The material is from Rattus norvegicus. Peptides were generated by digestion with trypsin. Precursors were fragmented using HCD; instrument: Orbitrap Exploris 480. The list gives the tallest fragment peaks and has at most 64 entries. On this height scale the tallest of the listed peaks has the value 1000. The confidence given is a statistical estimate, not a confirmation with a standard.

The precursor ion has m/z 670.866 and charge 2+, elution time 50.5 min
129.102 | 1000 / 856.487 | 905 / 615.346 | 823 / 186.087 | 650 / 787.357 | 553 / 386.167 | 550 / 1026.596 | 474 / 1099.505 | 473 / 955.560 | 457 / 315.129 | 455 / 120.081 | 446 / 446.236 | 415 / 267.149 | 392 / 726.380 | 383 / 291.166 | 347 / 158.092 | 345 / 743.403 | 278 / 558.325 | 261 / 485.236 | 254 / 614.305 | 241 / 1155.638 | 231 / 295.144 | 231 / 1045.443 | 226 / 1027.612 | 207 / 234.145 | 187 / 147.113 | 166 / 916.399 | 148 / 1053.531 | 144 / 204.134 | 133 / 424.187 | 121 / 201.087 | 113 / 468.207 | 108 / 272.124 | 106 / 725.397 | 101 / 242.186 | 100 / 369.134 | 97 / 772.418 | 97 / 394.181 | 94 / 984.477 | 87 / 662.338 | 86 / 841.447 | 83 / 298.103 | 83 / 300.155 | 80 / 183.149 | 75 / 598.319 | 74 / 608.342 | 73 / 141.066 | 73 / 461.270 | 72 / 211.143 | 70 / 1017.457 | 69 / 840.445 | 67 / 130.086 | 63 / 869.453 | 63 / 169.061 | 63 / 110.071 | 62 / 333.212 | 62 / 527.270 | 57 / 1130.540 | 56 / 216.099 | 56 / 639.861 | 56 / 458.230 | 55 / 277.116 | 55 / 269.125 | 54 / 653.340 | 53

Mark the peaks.
y1 = 147.11, y2 = 204.13, y3 = 291.17, y5 = 461.27, y6 = 558.33, y7 = 615.35, y8 = 743.40, y9 = 856.49, y10 = 955.56, y11 = 1026.60, y12 = 1155.64, b2 = 186.09, b3 = 315.13, b4 = 386.17, b5 = 485.24, b6 = 598.32, b7 = 726.38, y1-H2O = 129.10, y1-NH3 = 130.09, y8-H2O = 725.40, b2-NH3 = 169.06, b3-NH3 = 298.10, b5-NH3 = 468.21, a2 = 158.09, internal-AE = 201.09, internal-AEA = 272.12, internal-EAV = 300.16

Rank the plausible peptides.
- NAEAVLQGPGISGK: very high, 99%
Apparently also in the isolation window: LKDDNFFQVSK, 2+, precursor 670.85. Ions: y2 = 234.15, b2 = 242.19, y3 = 333.21, y5 = 608.34, y7 = 869.45, y8 = 984.48, y9 = 1099.51